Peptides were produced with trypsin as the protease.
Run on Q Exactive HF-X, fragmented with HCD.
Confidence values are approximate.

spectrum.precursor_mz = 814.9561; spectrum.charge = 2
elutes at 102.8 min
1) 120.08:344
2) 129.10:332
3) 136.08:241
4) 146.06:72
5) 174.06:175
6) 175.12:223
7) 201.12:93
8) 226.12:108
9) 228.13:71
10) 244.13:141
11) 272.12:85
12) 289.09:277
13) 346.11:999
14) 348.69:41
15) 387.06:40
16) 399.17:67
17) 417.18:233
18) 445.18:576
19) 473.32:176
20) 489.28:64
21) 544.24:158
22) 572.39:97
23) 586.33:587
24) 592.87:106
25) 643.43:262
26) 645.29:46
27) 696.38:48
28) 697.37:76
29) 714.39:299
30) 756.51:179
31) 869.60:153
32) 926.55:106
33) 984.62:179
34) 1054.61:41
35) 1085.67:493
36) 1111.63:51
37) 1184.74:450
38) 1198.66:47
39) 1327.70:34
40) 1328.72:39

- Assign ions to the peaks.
  175.12 is y1 +R, 473.32 is y4 +GLK, 572.39 is y5 +V, 643.43 is y6 +A, 756.51 is y7 +I, 869.60 is y8 +L, 984.62 is y9 +D, 1085.67 is y10 +T, 1184.74 is y11 +V, 592.87 is y11^2, 174.06 is b1 +(ac)-M, 289.09 is b2 +D, 346.11 is b3 +G, 445.18 is b4 +V, 544.24 is b5 +V, 645.29 is b6 +T, 146.06 is a1, 417.18 is a4, 201.12 is int. VT, 228.13 is int. AVG, 272.12 is int. DGV

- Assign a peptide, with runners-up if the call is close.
  (ac)-MDGVVTDLIAVGLKR
Reliability: firm

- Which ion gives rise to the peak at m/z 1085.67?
  The signal at m/z 1085.67 corresponds to y10, namely the last 10 residues (TDLIAVGLKR), charge 1+.